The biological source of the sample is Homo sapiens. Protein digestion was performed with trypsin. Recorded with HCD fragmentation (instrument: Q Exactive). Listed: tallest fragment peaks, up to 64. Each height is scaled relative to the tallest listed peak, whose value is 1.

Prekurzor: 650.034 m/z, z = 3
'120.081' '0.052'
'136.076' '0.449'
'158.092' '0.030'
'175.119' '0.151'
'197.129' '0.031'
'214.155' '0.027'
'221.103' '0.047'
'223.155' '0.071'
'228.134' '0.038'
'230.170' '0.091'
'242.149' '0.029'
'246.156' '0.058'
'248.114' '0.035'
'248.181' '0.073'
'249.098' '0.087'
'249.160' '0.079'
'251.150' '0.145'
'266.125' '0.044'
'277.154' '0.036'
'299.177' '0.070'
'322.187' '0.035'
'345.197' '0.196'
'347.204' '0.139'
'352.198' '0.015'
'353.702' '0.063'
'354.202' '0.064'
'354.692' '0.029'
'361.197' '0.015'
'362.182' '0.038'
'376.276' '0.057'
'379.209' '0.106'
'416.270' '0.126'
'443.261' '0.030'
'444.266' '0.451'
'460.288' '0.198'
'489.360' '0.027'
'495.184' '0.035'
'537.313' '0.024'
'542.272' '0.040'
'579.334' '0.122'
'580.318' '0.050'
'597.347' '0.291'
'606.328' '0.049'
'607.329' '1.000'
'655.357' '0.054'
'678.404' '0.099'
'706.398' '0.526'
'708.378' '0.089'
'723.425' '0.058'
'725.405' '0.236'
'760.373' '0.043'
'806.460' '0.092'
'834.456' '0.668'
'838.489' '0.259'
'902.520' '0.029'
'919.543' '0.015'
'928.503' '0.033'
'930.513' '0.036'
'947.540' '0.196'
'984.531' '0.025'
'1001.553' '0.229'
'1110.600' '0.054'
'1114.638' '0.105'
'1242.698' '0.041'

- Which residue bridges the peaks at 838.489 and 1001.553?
  The gap amounts to 163.064; the matching residue is tyrosine (Y) at residue mass 163.063.

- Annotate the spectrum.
  136.08,Imm-Y
158.09,y1-NH3
175.12,y1
214.16,internal QL-CO
223.16,internal HL-CO
228.13,internal VQ
230.17,whole tag
242.15,internal QL
246.16,y2
249.16,internal LY-CO
251.15,internal HL
266.13,internal QH
277.15,internal LY
299.18,y5²⁺
345.20,b1
347.20,y3
352.20,internal HLT
354.20,y6-H2O²⁺
354.69,y6-NH3²⁺
379.21,internal LQH
416.27,a2
443.26,y4-NH3
444.27,b2
460.29,y4
542.27,internal YLQH
579.33,a3
580.32,y5-NH3
597.35,y5
607.33,b3
678.40,a4
706.40,b4
708.38,y6-NH3
725.41,y6
806.46,a5
834.46,b5
838.49,y7
919.54,a6
930.51,b6-NH3
947.54,b6
984.53,y8-NH3
1001.55,y8
1110.60,b7
1114.64,y9
1242.70,y10

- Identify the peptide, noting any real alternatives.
  [TMT6plex]-DVYVQLYLQHLTAR, probability 0.99